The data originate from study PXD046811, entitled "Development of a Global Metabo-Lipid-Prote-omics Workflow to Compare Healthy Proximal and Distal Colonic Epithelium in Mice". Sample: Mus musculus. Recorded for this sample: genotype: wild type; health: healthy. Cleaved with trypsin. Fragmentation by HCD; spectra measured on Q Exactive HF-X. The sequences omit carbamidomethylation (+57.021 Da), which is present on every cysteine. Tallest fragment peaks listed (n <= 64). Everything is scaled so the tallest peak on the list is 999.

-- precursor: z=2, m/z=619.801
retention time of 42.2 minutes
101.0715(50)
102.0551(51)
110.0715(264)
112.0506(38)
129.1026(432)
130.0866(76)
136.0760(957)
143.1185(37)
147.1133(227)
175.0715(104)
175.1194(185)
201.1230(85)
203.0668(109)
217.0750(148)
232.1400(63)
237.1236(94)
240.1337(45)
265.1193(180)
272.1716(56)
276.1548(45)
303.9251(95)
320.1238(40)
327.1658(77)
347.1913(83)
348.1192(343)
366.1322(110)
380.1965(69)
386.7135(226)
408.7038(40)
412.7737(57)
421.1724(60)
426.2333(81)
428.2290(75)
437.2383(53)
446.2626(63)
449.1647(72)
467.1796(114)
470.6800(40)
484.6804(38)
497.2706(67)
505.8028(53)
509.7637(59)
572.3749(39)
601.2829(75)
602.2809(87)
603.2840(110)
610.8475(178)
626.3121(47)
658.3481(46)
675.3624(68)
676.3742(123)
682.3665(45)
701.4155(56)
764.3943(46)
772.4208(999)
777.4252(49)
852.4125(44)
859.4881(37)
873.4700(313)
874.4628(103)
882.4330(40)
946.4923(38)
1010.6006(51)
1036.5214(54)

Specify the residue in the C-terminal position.
K (lysine).

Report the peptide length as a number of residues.
It contains 11 residues.

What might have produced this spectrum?
1) DSYTPTQVAEK (confident)

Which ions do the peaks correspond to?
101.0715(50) imm. Q
102.0551(51) imm. E
110.0715(264) n/a
112.0506(38) n/a
129.1026(432) y1-H2O+
130.0866(76) y1-NH3+
136.0760(957) imm. Y
143.1185(37) n/a
147.1133(227) y1+
175.0715(104) a2+
175.1194(185) n/a
201.1230(85) n/a
203.0668(109) b2+
217.0750(148) n/a
232.1400(63) n/a
237.1236(94) int(YT-CO)
240.1337(45) n/a
265.1193(180) int(YT)
272.1716(56) n/a
276.1548(45) y2+
303.9251(95) n/a
320.1238(40) n/a
327.1658(77) int(PTQ)
347.1913(83) y3+
348.1192(343) b3-H2O+
366.1322(110) b3+
380.1965(69) n/a
386.7135(226) y7++
408.7038(40) n/a
412.7737(57) n/a
421.1724(60) n/a
426.2333(81) int(PTQV)
428.2290(75) y8-H2O++
437.2383(53) y8++
446.2626(63) y4+
449.1647(72) b4-H2O+
467.1796(114) b4+
470.6800(40) n/a
484.6804(38) n/a
497.2706(67) int(PTQVA)
505.8028(53) n/a
509.7637(59) y9-H2O++
572.3749(39) n/a
601.2829(75) n/a
602.2809(87) n/a
603.2840(110) n/a
610.8475(178) n/a
626.3121(47) int(PTQVAE)
658.3481(46) y6-NH3+
675.3624(68) y6+
676.3742(123) n/a
682.3665(45) n/a
701.4155(56) n/a
764.3943(46) n/a
772.4208(999) y7+
777.4252(49) n/a
852.4125(44) n/a
859.4881(37) n/a
873.4700(313) y8+
874.4628(103) n/a
882.4330(40) n/a
946.4923(38) n/a
1010.6006(51) n/a
1036.5214(54) y9+

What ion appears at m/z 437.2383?
The ion y8++ gives the peak at m/z 437.2383; it corresponds to the last 8 residues (TPTQVAEK), charge 2+.